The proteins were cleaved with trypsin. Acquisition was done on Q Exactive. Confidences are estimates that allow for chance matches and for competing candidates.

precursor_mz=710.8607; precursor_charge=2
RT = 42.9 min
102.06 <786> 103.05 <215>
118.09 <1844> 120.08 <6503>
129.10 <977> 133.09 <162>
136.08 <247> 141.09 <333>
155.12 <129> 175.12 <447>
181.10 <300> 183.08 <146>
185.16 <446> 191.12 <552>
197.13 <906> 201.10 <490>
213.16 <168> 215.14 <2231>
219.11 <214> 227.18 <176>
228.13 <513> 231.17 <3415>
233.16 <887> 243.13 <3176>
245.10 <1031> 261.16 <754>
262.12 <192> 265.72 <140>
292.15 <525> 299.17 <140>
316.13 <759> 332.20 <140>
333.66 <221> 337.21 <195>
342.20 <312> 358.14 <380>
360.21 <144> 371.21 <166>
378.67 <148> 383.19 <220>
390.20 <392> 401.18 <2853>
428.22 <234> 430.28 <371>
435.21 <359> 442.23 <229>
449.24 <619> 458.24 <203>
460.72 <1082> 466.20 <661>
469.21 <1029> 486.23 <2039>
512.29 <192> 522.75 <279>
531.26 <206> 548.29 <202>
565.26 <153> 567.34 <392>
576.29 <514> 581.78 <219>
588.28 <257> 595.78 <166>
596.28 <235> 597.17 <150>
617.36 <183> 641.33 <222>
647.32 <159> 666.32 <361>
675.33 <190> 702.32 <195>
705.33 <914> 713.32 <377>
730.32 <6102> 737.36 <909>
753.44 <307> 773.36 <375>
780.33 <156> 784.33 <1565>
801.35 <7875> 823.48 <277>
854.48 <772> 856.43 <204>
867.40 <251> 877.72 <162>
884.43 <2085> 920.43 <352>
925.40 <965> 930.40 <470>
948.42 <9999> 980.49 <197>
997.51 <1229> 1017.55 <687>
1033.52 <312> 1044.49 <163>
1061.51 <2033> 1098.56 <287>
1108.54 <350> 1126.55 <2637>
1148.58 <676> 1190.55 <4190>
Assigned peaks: 118.09 y_1 | 231.17 y_2 | 360.21 y_3 | 486.23 b_5 | 292.15 b_6(2+) | 730.32 b_7 | 801.35 b_8 | 401.18 b_8(2+) | 948.42 b_9 | 1061.51 b_10 | 531.26 b_10(2+) | 1190.55 b_11 | 595.78 b_11(2+) | 213.16 y_2-H2O | 342.20 y_3-H2O | 469.21 b_5-NH3 | 666.32 b_7-CH4SO | 737.36 b_8-CH4SO | 784.33 b_8-NH3 | 884.43 b_9-CH4SO | 466.20 b_9-NH3(2+) | 997.51 b_10-CH4SO | 1044.49 b_10-NH3 | 522.75 b_10-NH3(2+) | 1126.55 b_11-CH4SO | 458.24 a_5 | 702.32 a_7 | 773.36 a_8 | 920.43 a_9 | 1033.52 a_10 | 191.12 int. AF-CO | 215.14 int. IE-CO | 219.11 int. AF | 233.16 int. FI-CO | 243.13 int. IE | 245.10 int. PM[+15.9949] | 261.16 int. FI | 316.13 int. APM[+15.9949] | 332.20 int. AFI | 358.14 int. GDNA | 390.20 int. FIE | 576.29 int. PM[+15.9949]AFI | 705.33 int. PM[+15.9949]AFIE | 102.06 E immonium | 120.08 F immonium | 596.28 b_11(2+) iso1
First choice: KGDNAPM[+15.9949]AFIELV, 0.99
Mods: oxidation on M7 | Calculated monoisotopic mass: 1419.7068 Da | Precursor mass error: +0.0 ppm | Share of listed intensity explained: 80% | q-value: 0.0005 | Precursor neutral mass: 1419.707 Da | Stretches of unproven order: K1-A5
Probable second peptide in the scan: AGVEAENLAEMYTSVHAAIR, 3+, precursor 711.35. Ions: 175.12 y_1 | 228.13 b_3 | 428.22 b_5 | 430.28 y_4 | 567.34 y_5 | 753.44 y_7 | 854.48 y_8 | 1017.55 y_9 | 1148.58 y_10